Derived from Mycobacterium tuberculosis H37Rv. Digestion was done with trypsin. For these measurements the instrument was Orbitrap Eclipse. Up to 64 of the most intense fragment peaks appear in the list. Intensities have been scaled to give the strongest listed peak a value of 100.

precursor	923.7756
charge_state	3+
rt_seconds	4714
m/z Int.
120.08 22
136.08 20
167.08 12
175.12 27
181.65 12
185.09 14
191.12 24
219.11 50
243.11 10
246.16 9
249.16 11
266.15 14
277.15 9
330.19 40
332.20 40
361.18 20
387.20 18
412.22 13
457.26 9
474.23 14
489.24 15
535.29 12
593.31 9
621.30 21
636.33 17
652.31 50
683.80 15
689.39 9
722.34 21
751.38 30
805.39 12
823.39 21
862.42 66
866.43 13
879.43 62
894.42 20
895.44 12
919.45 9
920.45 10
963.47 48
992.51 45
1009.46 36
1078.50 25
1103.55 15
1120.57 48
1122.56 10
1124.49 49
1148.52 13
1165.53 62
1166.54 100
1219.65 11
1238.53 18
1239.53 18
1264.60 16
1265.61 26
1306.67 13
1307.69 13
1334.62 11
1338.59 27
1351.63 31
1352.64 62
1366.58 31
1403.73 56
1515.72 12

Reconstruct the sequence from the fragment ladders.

The precursor sits at m/z 923.7756 with charge 3+, so the neutral mass is 2768.305 Da.

Reading the y ions from the C-terminus, with water plus a proton (19.018) as the start:
y1 175.12: +156.10 = R
y? 361.18: +186.06 = maybe W, or A + D, or E + G; order not shown
y? 489.24: +128.06 = Q
y? 652.31: +163.07 = Y
y? 751.38: +99.07 = V
y? 879.43: +128.05 = Q
y? 992.51: +113.08 = L/I
y? 1120.57: +128.06 = Q
y? 1219.65: +99.08 = V
y? 1306.67: +87.02 = S
y? 1403.73: +97.06 = P
Remaining mass between the last y ion and MH+: 1365.58 = residues not identified by this step

The b-ion series, read from the N-terminus, with a start of 1.007 (one proton):
b? 474.23: +473.22 = residues not identified by this step
b? 621.30: +147.07 = F
b? 722.34: +101.04 = T
b? 823.39: +101.05 = T
b? 894.42: +71.03 = A
b? 1009.46: +115.04 = D
b? 1124.49: +115.03 = D
b? 1238.53: +114.04 = N
b? 1366.58: +128.05 = Q

Sequence with mass gaps: [gap 473.22]FTTADDNQPSVQLQVYQ[gap 186.06]R. Read L as L or I.

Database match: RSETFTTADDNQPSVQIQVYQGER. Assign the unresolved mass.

473.22 Da is RSET, whose residues add up to 473.223.
186.06 Da is GE, whose residues add up to 186.064.
Its calculated mass is 2768.300 Da, and the precursor gives 2768.305.

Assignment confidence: 99%
Fragment annotation:
175.12 → y1
361.18 → y3
489.24 → y4
652.31 → y5
751.38 → y6
879.43 → y7
992.51 → y8
1120.57 → y9
1219.65 → y10
1306.67 → y11
1403.73 → y12
474.23 → b4
621.30 → b5
722.34 → b6
823.39 → b7
894.42 → b8
1009.46 → b9
1124.49 → b10
1238.53 → b11
1366.58 → b12
683.80 → b12(2+)
1103.55 → y9-NH3
805.39 → b7-H2O
593.31 → a5
1338.59 → a12
167.08 → int. PS-H2O
185.09 → int. PS
243.11 → int. NQ
412.22 → int. QPSV
120.08 → immonium F
136.08 → immonium Y
1239.53 → b11 iso1
1307.69 → y11 iso1
Apparently also in the isolation window: FALYSVSDTPETTTASR/2 at m/z 923.45, with b2 219.11, b3 332.20, y5 535.29, y6 636.33, y8 862.42, y9 963.47, y10 1078.50, y11 1165.53, y12 1264.60, y13 1351.63